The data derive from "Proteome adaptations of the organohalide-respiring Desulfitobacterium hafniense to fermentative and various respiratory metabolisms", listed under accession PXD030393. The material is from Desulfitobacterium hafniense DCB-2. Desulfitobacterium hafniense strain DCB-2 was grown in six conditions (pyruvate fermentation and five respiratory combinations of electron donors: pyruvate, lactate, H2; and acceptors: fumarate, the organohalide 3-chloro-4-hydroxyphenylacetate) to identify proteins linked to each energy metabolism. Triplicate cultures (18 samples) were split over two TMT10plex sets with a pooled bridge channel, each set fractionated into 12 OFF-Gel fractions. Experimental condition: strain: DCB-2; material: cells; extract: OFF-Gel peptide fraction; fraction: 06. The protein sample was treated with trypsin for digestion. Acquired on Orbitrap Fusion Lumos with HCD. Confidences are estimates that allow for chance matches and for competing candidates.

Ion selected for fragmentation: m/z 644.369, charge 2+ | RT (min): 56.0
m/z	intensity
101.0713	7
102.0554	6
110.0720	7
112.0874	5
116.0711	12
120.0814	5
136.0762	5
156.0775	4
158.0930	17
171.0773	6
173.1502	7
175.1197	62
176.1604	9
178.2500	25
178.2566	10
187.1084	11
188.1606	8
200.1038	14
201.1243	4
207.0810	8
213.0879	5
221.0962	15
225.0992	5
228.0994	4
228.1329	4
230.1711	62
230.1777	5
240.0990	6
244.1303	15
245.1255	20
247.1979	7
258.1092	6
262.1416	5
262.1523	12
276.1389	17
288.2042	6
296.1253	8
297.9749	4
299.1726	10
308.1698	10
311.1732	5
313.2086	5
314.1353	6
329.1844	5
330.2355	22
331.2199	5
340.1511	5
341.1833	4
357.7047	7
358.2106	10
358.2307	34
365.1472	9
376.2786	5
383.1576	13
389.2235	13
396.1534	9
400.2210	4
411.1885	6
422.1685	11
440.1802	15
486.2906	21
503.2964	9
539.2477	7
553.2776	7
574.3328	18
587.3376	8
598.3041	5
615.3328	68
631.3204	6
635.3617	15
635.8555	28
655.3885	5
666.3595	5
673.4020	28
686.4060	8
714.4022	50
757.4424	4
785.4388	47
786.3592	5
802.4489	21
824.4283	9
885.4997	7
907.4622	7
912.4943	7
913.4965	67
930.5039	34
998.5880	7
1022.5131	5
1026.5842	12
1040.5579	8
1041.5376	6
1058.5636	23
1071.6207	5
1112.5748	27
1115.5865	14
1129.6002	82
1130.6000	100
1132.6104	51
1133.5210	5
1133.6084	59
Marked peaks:
175.12  y1 +R
262.15  y2 +S
503.30  y4 +QI
574.33  y5 +A
673.40  y6 +V
802.45  y7 +E
930.50  y8 +Q
358.23  b1 +[TMT6plex]-Q
486.29  b2 +Q
615.33  b3 +E
714.40  b4 +V
785.44  b5 +A
913.50  b6 +Q
1026.58  b7 +I
158.09  y1-NH3
245.13  y2-NH3
358.21  y3-NH3
655.39  y6-H2O
912.49  y8-H2O
598.30  b3-NH3
330.24  a1
587.34  a3
686.41  a4
757.44  a5
885.50  a6
998.59  a7
635.36  p-H2O++
635.86  p-NH3++
200.10  internal-AQ
201.12  internal-IS
240.10  internal-QE-H2O
258.11  internal-QE
299.17  internal-VAQ
311.17  internal-QIS-H2O
329.18  internal-QIS
400.22  internal-AQIS
101.07  imm Q
102.06  imm E
112.09  imm R-NH3
230.17  tag ion
Proposed peptide: [TMT6plex]-QQEVAQISR (99%)
Formula: C51[13C]4H95N16[15N]O18
Theoretical neutral mass: 1286.7146 Da
Matched intensity: 50%
Taxon: Desulfitobacterium hafniense
Observed mass: 1286.723 Da